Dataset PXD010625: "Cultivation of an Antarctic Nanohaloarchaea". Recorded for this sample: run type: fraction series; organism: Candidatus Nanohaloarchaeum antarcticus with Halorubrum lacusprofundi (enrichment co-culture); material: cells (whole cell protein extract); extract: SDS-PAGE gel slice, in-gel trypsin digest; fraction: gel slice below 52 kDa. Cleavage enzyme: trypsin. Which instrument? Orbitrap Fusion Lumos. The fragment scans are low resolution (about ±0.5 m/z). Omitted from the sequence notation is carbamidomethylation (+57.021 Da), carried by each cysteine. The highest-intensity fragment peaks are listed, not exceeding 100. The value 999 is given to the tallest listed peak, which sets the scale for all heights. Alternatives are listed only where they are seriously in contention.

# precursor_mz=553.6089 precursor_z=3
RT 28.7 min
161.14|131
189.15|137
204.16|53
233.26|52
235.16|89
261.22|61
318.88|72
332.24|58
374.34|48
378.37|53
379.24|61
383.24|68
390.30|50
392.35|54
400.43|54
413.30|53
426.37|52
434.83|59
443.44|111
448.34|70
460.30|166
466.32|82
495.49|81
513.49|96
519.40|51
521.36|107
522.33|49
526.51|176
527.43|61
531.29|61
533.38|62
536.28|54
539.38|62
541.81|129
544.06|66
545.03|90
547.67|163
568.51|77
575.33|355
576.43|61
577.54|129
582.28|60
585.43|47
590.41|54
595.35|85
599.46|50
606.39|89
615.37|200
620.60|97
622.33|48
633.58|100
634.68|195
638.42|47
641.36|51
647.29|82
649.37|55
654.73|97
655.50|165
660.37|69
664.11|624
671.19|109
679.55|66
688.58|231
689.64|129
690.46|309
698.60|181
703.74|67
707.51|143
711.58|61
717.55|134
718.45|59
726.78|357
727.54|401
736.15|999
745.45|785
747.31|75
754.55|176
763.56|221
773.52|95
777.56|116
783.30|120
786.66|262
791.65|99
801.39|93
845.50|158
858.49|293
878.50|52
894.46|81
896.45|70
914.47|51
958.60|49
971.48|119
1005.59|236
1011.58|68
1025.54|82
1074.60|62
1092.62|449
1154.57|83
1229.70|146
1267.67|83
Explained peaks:
- 736.15: y14++
- 745.45: y7
- 664.11: y12++
- 1092.62: y10
- 575.33: y5
- 858.49: y8
- 786.66: y15++
- 1005.59: y9
- 615.37: y11++
- 698.60: y13-H2O++
- 460.30: y4
- 547.67: precursor-H2O+++
- 1229.70: y11
- 707.51: y13++
- 189.15: b2
- 161.14: a2
- 971.48: b10
- 777.56: y15-H2O++
- 801.39: b8
- 606.39: y11-H2O++
- 896.45: b9-H2O
- 1074.60: y10-H2O
- 576.43: y5 13C
- 332.24: y3
- 204.16: y2
- 914.47: b9
ID: STGSPHSFLGIDQQGK
How sure: 0.99
Could also be: none
Mods: none; Matched intensity: 46%; Backbone bonds with an ion: 14 of 15; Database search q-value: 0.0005; Measured neutral mass: 1657.805 Da; Order not shown by the fragments: G15-K16